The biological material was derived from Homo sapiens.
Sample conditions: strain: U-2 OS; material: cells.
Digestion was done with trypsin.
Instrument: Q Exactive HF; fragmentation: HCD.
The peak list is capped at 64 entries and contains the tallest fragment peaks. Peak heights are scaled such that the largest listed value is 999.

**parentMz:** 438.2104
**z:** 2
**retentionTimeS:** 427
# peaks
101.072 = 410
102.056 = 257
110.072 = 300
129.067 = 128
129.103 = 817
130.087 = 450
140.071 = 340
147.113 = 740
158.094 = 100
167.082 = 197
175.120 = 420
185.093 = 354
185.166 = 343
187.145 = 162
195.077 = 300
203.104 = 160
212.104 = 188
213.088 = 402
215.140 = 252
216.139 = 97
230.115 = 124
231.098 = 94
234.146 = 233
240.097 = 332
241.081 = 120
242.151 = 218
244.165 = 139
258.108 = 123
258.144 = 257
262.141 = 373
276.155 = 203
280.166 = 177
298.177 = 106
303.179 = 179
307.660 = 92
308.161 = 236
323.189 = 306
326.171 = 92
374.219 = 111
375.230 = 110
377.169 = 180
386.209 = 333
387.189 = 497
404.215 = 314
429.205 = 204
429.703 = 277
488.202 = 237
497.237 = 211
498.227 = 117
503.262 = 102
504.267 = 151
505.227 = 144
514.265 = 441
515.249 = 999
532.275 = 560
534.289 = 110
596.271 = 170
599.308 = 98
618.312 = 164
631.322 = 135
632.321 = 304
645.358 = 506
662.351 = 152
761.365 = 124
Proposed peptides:
1) QELQDDK	confident, 99%
PTMs: none; Elemental formula: C35H58N10O16; Calculated mass: 874.4032 Da; Precursor error: +3.4 ppm; Bond coverage: 5 of 6; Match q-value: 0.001; Protein: Nucleoprotein TPR (TPR, P12270); Residues: 1016-1022; Protein's organism: Homo sapiens; Observed mass: 874.406 Da
Fragment annotation: a_1 101.072, imm(E) 102.056, y_1-H2O 129.103, y_1-NH3 130.087, y_1 147.113, a_2 230.115, b_2-H2O 240.097, b_2-NH3 241.081, b_2 258.108, y_2 262.141, y_3 377.169, parent-H2O^2 429.205, y_4-NH3 488.202, y_4 505.227, b_5-H2O 596.271, y_5 618.312